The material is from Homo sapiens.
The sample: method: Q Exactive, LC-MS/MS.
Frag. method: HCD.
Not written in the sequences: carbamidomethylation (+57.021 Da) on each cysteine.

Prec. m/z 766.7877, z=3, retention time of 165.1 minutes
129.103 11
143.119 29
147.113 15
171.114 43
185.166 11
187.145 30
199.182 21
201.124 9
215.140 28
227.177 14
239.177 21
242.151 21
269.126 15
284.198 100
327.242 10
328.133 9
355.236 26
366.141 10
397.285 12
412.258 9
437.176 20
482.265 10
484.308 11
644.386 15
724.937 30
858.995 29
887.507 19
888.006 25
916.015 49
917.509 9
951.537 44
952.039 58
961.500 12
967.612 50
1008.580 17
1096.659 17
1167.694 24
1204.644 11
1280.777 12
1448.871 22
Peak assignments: {"y1 +K": 147.113, "y5": 644.386, "y8 +PLI": 967.612, "y8^2": 484.308, "y9 +E": 1096.659, "y10 +A": 1167.694, "y11 +L": 1280.777, "y13 +PA": 1448.871, "y13^2": 724.937, "y16^2 +PGN": 858.995, "y17^2 +G": 887.507, "y18^2 +G": 916.015, "y19^2 +A": 951.537, "b2 +GI": 171.114, "b3 +L": 284.198, "b4 +I": 397.285, "y1-18": 129.103, "a2": 143.119, "internal-IL-28": 199.182, "internal-IL": 227.177, "internal-IQ": 242.151, "internal-PGN": 269.126, "internal-LIQ": 355.236, "internal-PALAE": 482.265, "y17^2 13C": 888.006, "y19^2 13C": 952.039}
First choice: GILIAGGPGNPALAEPLIQNVRK (confident)
Mods: none
Formula: C103H176N30O29
Calculated mass: 2297.3219 Da
Neutral mass: 2297.341 Da